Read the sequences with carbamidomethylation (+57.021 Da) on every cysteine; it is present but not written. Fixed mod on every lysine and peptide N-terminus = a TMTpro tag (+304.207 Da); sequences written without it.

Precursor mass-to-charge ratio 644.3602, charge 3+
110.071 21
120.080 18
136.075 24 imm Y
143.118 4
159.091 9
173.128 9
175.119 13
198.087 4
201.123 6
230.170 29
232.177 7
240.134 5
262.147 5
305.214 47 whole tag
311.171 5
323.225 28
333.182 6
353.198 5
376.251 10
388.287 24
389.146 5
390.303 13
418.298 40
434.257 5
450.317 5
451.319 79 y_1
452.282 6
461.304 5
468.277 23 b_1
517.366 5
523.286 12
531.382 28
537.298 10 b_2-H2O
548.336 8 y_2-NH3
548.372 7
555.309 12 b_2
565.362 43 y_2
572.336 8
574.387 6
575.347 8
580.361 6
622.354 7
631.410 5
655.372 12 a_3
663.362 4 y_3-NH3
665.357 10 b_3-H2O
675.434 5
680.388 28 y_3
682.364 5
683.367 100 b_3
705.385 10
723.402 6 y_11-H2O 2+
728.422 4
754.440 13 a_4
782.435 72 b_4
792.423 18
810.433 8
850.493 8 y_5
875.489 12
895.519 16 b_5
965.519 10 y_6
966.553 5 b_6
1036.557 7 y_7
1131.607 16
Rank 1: YSQVLAN[+0.9840]GLDNK (confidence 99%)
Modifications: deamidation on N7; Monoisotopic mass: 1930.0657 Da; Precursor error: -3.6 ppm; Residues the ladder does not order: G8-L9

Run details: The sample comes from Mus musculus. Recorded for this sample: material: chondrocytes; extract: total protein (unenriched); fraction: 03. Digestion: trypsin. Run on Orbitrap Fusion Lumos.